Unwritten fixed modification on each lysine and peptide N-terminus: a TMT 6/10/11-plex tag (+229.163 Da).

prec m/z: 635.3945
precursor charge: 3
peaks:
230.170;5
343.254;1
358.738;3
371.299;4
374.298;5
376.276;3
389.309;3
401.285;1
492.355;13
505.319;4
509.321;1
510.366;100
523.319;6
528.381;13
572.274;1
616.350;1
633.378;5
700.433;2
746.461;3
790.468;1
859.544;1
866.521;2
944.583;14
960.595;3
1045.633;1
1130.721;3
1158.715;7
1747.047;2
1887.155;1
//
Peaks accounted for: 376.276 = y1 +K, 505.319 = y2 +E, 633.378 = y3 +Q, 746.461 = y4 +L, 859.544 = y5 +L, 960.595 = y6 +T, 358.738 = b2^2 +KE, 944.583 = b4 +LD, 1045.633 = b5 +T, 523.319 = b5^2, 1158.715 = b6 +L, 700.433 = b8^2 +LQ, 616.350 = y3-NH3, 1130.721 = a6, 230.170 = tag ion
Peptide: KELDTLLQEK
Est. probability: 0.99
Elemental formula: C77[13C]12H153N16[15N]3O25 | Intensity explained: 29% | Backbone bonds with an ion: 7 of 9 | Stretches of unproven order: K1-E2, L3-D4

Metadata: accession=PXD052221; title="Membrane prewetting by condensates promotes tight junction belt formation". Sample from Canis lupus familiaris. Recorded for this sample: strain: MDCK-II. Proteins were cut into peptides with trypsin. Data were collected on Orbitrap Fusion Lumos.